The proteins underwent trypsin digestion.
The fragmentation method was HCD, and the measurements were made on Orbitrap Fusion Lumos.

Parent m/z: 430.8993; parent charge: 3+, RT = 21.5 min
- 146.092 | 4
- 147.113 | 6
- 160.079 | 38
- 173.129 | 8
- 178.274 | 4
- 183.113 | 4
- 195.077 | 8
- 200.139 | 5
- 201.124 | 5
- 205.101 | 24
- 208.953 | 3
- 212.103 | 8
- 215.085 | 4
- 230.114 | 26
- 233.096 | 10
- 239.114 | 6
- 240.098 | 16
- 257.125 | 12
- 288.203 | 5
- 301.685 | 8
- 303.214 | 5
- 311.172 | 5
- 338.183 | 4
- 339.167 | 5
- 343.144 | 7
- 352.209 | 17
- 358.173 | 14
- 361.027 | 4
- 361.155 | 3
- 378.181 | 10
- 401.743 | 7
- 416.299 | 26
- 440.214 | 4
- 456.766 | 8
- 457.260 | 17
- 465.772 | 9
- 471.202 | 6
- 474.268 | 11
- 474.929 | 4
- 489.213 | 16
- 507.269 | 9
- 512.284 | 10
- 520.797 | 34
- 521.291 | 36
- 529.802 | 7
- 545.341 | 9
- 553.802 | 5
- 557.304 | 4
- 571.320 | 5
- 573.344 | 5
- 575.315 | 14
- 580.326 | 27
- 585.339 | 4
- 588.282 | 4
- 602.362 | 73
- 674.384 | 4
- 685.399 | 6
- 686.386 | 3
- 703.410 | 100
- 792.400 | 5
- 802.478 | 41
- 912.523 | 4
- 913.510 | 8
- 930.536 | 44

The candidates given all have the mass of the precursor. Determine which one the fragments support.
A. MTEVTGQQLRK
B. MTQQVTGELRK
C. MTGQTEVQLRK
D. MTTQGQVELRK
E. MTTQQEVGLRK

B
Matching b and y ions: 6 for A, 18 for B, 6 for C, 7 for D and 6 for E.

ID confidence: firm
Peak identities: y1 at 147.113, y2 at 303.214, y3 at 416.299, y4 at 545.341, y5 at 602.362, y5 2+ at 301.685, y6 at 703.410, y6 2+ at 352.209, y7 at 802.478, y7 2+ at 401.743, y8 at 930.536, y8 2+ at 465.772, y9 2+ at 529.802, y10 2+ at 580.326, b2 at 233.096, b3 at 361.155, b4 at 489.213, b5 at 588.282, y3-NH3 2+ at 200.139, y5-NH3 at 585.339, y6-H2O at 685.399, y6-NH3 at 686.386, y8-H2O at 912.523, y8-NH3 at 913.510, y8-H2O 2+ at 456.766, y8-NH3 2+ at 457.260, y9-H2O 2+ at 520.797, y9-NH3 2+ at 521.291, y10-H2O 2+ at 571.320, b2-H2O at 215.085, b3-H2O at 343.144, b4-H2O at 471.202, a2 at 205.101, int(VT-CO) at 173.129, int(VT-H2O) at 183.113, int(VT) at 201.124, int(TQ-H2O) at 212.103, int(TQ) at 230.114, int(QQ) at 257.125, int(TQQ) at 358.173